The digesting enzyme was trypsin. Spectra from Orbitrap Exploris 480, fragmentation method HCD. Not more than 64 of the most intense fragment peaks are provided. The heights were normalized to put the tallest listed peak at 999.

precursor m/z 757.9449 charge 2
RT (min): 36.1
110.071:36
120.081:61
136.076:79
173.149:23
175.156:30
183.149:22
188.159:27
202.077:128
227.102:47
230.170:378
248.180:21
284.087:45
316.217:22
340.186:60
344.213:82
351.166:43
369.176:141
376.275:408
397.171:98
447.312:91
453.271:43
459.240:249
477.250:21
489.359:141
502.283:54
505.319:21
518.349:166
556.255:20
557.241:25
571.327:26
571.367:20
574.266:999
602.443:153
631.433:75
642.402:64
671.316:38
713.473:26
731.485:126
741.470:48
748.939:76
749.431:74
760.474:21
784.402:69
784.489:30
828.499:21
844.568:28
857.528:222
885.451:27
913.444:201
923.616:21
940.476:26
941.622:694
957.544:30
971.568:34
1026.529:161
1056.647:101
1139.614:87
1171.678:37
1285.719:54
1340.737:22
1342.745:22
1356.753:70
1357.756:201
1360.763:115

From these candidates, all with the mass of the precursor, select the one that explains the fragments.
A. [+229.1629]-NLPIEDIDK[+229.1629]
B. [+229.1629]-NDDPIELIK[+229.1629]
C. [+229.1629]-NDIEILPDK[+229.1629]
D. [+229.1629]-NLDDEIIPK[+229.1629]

B fits best. Ion matches (b and y): 4 for A, 16 for B, 6 for C and 4 for D.

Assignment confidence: confident
Fragment ions: 376.28 = y1, 489.36 = y2, 602.44 = y3, 731.49 = y4, 844.57 = y5, 941.62 = y6, 1056.65 = y7, 1171.68 = y8, 344.21 = b1, 459.24 = b2, 574.27 = b3, 671.32 = b4, 784.40 = b5, 913.44 = b6, 1026.53 = b7, 1139.61 = b8, 713.47 = y4-18, 923.62 = y6-18, 556.26 = b3-18, 557.24 = b3-17, 316.22 = a1, 885.45 = a6, 748.94 = parent-18(2+), 749.43 = parent-17(2+), 340.19 = int(PIE), 453.27 = int(PIEL), 230.17 = intact tag